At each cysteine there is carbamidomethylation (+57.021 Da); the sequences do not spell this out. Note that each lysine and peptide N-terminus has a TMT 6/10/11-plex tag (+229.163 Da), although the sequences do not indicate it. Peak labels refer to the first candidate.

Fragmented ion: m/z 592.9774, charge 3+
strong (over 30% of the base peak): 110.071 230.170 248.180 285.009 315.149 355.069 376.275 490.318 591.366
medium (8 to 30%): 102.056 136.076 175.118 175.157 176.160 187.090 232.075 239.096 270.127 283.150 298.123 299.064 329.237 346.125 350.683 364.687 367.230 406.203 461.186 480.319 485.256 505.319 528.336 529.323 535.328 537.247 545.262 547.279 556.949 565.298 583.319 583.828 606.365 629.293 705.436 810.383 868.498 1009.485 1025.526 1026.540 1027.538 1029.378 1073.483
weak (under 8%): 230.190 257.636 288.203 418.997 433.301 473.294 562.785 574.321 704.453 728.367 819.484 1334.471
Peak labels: y1 +K = 376.275 | y2 +N = 490.318 | y3 +T = 591.366 | y4 +L = 704.453 | y5 +D = 819.484 | b1 +H = 367.230 | b2++ +M[Oxidation] = 257.636 | b3 +D = 629.293 | b3++ = 315.149 | b4 +V = 728.367 | b4++ = 364.687 | b7 +TED = 1073.483 | b7++ = 537.247 | y2-NH3 = 473.294 | b3-CH4SO = 565.298 | b5-H2O++ = 406.203 | b7-CH4SO = 1009.485 | int TED = 346.125 | immonium E = 102.056 | immonium H = 110.071 | intact tag = 230.170
Peptide: HM[Oxidation]DVTEDLTNK
ID confidence: 99%
Molecular formula: C69[13C]8H127N17[15N]2O26S
Monoisotopic mass: 1775.9129 Da
Backbone bonds with an ion: 9 of 10
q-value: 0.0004
Source protein: Bromodomain PHD finger transcription factor (BPTF, A0A8V1AHH6)
Species: Gallus gallus
Measured neutral mass: 1775.910 Da
Stretches of unproven order: T5-E6

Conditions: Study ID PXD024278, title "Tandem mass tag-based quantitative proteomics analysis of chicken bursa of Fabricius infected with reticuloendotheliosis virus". The specimen is from Gallus gallus. Bursa ground in liquid nitrogen, TCA/acetone precipitation, SDS lysis, trypsin digestion, TMT labelling and pooling, high-pH reversed-phase fractionation into 6 fractions; nanoLC (EASY-nLC 1000) Q Exactive Plus DDA. Protease for the digest: trypsin. Mass spectrometer: Q Exactive Plus. Fragmentation method: HCD.